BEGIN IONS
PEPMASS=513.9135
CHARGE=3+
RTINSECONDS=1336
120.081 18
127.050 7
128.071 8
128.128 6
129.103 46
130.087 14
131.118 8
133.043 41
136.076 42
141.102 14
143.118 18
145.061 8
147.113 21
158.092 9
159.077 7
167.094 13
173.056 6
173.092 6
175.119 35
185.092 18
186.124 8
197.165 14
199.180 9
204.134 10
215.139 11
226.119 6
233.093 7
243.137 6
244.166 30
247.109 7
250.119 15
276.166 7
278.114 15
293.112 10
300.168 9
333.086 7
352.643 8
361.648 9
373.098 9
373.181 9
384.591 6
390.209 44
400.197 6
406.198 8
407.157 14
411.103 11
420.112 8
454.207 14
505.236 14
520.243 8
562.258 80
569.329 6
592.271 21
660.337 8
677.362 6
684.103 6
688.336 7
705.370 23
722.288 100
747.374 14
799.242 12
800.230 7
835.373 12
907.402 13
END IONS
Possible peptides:
* KNYE[+57.0215]LLC[+57.0215]GDNTR: 55%
* [+57.0215]-KNYELLC[+57.0215]GDNTR: 30%
Positional isomers that this scan does not fully resolve.
Source protein: Serotransferrin (TF, Q29443); Residues: 244-255; Species: Bos taurus
Ion assignments for the leading candidate: 175.119 is y1; 276.166 is y2; 390.209 is y3; 505.236 is y4; 562.258 is y5; 722.288 is y6; 361.648 is y6++; 835.373 is y7; 592.271 is b4; 158.092 is y1-NH3; 373.181 is y3-NH3; 352.643 is y6-H2O++; 226.119 is b2-NH3; 688.336 is b5-NH3; 145.061 is int GD-CO; 173.056 is int GD; 250.119 is int NY-CO; 278.114 is int NY; 333.086 is int C[+57.0215]GD; 133.043 is imm. C(cam); 136.076 is imm. Y

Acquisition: The sample derives from Megalocytivirus sp. Sample details: strain: FD201807; material: supernatant of virus-infected cells; genome: OQ475017. The proteins were cleaved with trypsin. The mass spectrometer used was Q Exactive HF, with HCD as the fragmentation method.